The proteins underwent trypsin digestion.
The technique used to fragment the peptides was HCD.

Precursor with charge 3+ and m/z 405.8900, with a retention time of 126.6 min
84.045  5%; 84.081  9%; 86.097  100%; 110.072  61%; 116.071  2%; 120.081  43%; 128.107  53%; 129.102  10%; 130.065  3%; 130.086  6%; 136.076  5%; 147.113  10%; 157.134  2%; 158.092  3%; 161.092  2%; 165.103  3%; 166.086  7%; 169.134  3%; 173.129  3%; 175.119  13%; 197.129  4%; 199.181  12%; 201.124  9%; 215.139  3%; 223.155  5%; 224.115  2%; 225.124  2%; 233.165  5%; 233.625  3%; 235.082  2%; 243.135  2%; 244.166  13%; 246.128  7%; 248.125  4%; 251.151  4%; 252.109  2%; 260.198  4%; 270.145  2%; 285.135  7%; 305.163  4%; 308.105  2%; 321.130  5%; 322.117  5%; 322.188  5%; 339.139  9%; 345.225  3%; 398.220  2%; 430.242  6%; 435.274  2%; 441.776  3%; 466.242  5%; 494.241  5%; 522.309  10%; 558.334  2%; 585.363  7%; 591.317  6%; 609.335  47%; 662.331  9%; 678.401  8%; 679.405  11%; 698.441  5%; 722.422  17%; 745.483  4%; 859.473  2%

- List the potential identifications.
  * [+42.0106]-LSNHISSLFR 99%

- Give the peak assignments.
  L/I immonium 86.10
H immonium 110.07
F immonium 120.08
a1 128.11
y1-NH3 158.09
int(IS-CO) 173.13
y1 175.12
int(IS) 201.12
a2 215.14
int(HI-CO) 223.16
int(NH-CO) 224.12
b2-H2O 225.12
b2 243.14
int(HI) 251.15
int(NH) 252.11
y2-NH3 305.16
int(SNH-H2O) 321.13
y2 322.19
int(SNH) 339.14
y7++ 430.24
y3 435.27
a4 466.24
b4 494.24
y4 522.31
y5-H2O 591.32
y5 609.34
y6 722.42
y7 859.47

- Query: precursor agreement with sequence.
  The calculated m/z is 405.8875, so the error is +6.1 ppm.